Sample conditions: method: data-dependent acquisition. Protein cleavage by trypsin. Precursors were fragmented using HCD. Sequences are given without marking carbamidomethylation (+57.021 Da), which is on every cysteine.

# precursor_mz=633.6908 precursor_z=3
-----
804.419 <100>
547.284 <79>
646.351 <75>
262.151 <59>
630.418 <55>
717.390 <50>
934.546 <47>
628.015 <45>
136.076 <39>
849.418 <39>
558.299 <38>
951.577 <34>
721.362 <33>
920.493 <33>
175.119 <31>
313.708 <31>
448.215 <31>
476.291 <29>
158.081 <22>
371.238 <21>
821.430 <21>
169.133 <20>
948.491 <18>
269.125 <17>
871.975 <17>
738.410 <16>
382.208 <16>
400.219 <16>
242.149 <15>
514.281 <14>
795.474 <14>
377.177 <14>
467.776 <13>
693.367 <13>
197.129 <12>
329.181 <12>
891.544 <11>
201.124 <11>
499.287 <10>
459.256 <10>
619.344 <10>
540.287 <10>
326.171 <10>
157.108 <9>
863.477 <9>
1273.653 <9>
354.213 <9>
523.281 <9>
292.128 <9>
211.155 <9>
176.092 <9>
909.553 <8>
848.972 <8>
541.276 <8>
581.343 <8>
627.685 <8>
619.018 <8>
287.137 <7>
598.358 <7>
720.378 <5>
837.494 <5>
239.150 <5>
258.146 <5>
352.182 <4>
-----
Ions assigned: y1 +R at 175.119, y3 +PV at 371.238, y5++ +VR at 313.708, y8 +PVE at 951.577, y8++ at 476.291, y16++ at 871.975, b6 at 558.299, b7 +Y at 721.362, b8 +Q at 849.418, b9 +V at 948.491, b12 +PVE at 1273.653, y1-H2O at 157.108, y3-NH3 at 354.213, y7-NH3 at 837.494, y8-NH3 at 934.546, y8-NH3++ at 467.776, y10-NH3++ at 581.343, b2-NH3 at 239.150, b6-H2O at 540.287, b6-NH3 at 541.276, b7-H2O++ at 352.182, a7 at 693.367, a8 at 821.430, a9 at 920.493, p-H2O+++ at 627.685, p-NH3+++ at 628.015, int(PVE) at 326.171, imm Y at 136.076
Hits:
  RVGGSTYQVPVEVRPVR: high
Formula: C83H139N27O24; Error: +1.0 ppm; Share of listed intensity explained: 43%; Cleavages seen: 8 of 16; Order not shown by the fragments: V2-T6, P10-E12, V13-R14, P15-V16